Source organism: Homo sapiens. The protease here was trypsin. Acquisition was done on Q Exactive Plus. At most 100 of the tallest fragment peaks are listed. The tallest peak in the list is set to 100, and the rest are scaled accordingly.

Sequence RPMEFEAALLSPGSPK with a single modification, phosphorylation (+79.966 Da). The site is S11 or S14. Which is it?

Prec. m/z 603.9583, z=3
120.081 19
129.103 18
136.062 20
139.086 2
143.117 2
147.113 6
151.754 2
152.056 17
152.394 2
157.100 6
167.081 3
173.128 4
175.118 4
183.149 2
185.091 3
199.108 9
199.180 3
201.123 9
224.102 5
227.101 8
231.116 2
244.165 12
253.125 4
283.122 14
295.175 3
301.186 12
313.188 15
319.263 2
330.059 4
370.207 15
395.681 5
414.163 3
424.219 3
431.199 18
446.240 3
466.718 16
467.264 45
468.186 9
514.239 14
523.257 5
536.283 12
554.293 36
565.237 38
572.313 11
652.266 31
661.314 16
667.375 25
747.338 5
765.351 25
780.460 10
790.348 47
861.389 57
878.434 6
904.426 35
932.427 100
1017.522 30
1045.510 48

The answer is S14, corresponding to RPMEFEAALLSPGS(ph)PK. y5++ at 283.122, y4 at 468.186 and y5 at 565.237 can be matched with the modification on S14, but not with it on S11.

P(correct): 99%
Interpreted peaks:
  147.113 y1
  244.165 y2
  468.186 y4
  565.237 y5
  283.122 y5++
  652.266 y6
  765.351 y7
  878.434 y8
  514.239 b4
  661.314 b5
  790.348 b6
  395.681 b6++
  861.389 b7
  431.199 b7++
  932.427 b8
  466.718 b8++
  1045.510 b9
  523.257 b9++
  129.103 y1-H2O
  313.188 y3-H3PO4
  157.100 y3-H3PO4++
  370.207 y4-H3PO4
  467.264 y5-H3PO4
  554.293 y6-H3PO4
  667.375 y7-H3PO4
  747.338 y7-H2O
  780.460 y8-H3PO4
  904.426 a8
  1017.522 a9
  167.081 internal SP-H2O
  173.128 internal LS-CO
  185.091 internal SP
  201.123 internal LS
  120.081 imm(F)